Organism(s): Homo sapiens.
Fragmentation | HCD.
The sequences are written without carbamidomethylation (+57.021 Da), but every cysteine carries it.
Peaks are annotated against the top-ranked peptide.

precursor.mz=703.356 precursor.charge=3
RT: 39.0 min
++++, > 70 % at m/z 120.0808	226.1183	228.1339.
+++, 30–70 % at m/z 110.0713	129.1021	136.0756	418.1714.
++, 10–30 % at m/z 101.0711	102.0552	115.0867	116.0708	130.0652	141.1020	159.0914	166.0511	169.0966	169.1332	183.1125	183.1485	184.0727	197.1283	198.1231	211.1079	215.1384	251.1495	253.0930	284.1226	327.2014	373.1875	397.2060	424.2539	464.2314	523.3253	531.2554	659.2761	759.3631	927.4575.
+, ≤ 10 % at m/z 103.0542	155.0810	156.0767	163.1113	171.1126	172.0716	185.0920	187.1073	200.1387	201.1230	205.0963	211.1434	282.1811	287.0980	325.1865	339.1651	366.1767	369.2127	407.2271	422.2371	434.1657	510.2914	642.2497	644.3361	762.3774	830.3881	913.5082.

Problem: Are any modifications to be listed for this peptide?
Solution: No, none.

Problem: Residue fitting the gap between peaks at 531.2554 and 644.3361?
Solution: Difference 113.0807, in line with leucine or isoleucine (L/I) (residue mass 113.0841).

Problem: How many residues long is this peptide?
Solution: 20 residues.

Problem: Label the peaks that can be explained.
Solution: y3 (418.1714); y4 (531.2554); y5 (644.3361); y6 (759.3631); y8 (927.4575); y8²⁺ (464.2314); b2 (228.1339); b3 (327.2014); b4 (424.2539); b5 (523.3253); b2-NH3 (211.1079); b4-NH3 (407.2271); a2 (200.1387); int GGG (172.0716); int DPA (284.1226); int GGGD (287.0980); int VPQ (325.1865); int IHD (366.1767); int PQF (373.1875); int PADI (397.2060); int PVPQ (422.2371); int PADII (510.2914); imm Q (101.0711); imm H (110.0713); imm F (120.0808)

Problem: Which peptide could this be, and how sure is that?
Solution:
  INVPVPQFGGGDPADIIHDF - 0.99

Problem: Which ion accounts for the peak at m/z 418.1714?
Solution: The ion observed at m/z 418.1714 is y3. It represents the last 3 residues (HDF), charge 1+.

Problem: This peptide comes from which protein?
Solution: Integral membrane protein 2C (ITM2C, Q9NQX7), residues 129 to 148.